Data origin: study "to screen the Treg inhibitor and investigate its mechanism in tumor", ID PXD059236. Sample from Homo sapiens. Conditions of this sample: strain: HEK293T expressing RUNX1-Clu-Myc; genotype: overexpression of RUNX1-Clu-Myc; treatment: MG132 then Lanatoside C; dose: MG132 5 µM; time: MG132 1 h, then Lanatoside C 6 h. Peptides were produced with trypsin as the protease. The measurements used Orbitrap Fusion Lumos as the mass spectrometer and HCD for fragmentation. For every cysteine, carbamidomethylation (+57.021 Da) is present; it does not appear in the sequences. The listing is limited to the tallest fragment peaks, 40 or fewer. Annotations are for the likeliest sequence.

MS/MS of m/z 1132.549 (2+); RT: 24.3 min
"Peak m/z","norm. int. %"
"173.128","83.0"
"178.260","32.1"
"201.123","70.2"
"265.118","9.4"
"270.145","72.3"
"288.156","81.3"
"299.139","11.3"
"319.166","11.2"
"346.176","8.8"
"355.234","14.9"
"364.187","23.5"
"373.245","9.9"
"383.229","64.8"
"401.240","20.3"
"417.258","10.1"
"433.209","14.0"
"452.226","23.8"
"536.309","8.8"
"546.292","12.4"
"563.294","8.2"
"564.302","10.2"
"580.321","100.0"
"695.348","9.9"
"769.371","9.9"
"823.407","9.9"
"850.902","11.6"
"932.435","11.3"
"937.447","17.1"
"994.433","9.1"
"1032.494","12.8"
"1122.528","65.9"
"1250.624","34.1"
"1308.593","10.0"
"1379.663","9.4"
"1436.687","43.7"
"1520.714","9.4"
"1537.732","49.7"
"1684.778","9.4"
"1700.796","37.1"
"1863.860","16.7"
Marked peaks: 417.26 [y_4], 580.32 [y_5], 695.35 [y_6], 823.41 [y_7], 937.45 [y_8], 1122.53 [y_10], 1250.62 [y_11], 1379.66 [y_12], 1436.69 [y_13], 1537.73 [y_14], 769.37 [y_14(2+)], 1700.80 [y_15], 850.90 [y_15(2+)], 1863.86 [y_16], 932.44 [y_16(2+)], 1032.49 [y_18(2+)], 201.12 [b_2], 288.16 [b_3], 401.24 [b_4], 564.30 [b_5], 1684.78 [b_15], 563.29 [y_5-NH3], 1520.71 [y_14-NH3], 270.15 [b_3-H2O], 383.23 [b_4-H2O], 546.29 [b_5-H2O], 173.13 [a_2], 373.25 [a_4], 536.31 [a_5], 265.12 [internal YT], 346.18 [internal SLY-H2O], 364.19 [internal SLY]
Proposed sequence: SISLYYTGEKGQNQDYRGGK
P(correct): 0.99
Other contenders: none close
Modified residues: none; Chemical formula: C98H150N28O34; Theoretical neutral mass: 2263.0869 Da; Cleavages seen: 14 of 19; Taxon: Homo sapiens; Measured neutral mass: 2263.083 Da; Order not fixed by the main ion series: S1-I2, G11-Q12, R17-K20